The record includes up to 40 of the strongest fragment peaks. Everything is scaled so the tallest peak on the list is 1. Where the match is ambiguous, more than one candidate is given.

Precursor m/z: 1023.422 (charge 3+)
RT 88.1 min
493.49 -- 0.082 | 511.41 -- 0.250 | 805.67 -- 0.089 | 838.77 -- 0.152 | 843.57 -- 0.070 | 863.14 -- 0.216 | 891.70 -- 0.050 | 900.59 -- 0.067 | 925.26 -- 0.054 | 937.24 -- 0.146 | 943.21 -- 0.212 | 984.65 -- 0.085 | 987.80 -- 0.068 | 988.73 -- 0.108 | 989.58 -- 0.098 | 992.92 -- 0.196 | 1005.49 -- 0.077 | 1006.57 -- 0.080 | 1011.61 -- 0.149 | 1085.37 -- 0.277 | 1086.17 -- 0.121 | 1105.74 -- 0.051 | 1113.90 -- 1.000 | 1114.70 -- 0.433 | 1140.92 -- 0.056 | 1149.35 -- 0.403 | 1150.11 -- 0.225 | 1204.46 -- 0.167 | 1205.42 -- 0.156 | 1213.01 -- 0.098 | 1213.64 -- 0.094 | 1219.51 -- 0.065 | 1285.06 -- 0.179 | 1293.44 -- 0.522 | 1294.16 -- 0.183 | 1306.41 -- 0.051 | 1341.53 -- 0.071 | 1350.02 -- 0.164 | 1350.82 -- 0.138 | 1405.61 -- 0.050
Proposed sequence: LEQLC(cam)QAGGQC(cam)VDEDSSHYC(cam)VC(pam)PEGR (0.30) / none of these (0.70)
Assignments:
y13 2+: 805.67
y14 2+: 863.14
b8: 900.59
b10 or y18 2+: 1085.37
y19 2+: 1113.90
y20 2+: 1149.35
y21-NH3 2+ or y21-H2O 2+: 1204.46
y21 2+: 1213.01
y22 2+: 1293.44
b22 2+: 1306.41
y23 2+: 1350.02

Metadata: The sample material stems from Homo sapiens. The study compares the proteome of ruptured (ulcerated) regions of human carotid atherosclerotic plaques with stable plaque tissue from the same specimens, using the PROTOMAP approach. Sample conditions: material: carotid atherosclerotic plaque tissue; clinical group: carotid atherosclerosis; method: SDS-PAGE in-gel tryptic digest, label-free LC-MS/MS; fraction: gel band 2. Digestion of the proteins employed trypsin. The peptide ions were fragmented by CID. Low-resolution MS/MS; allow 0.5 m/z on fragment masses.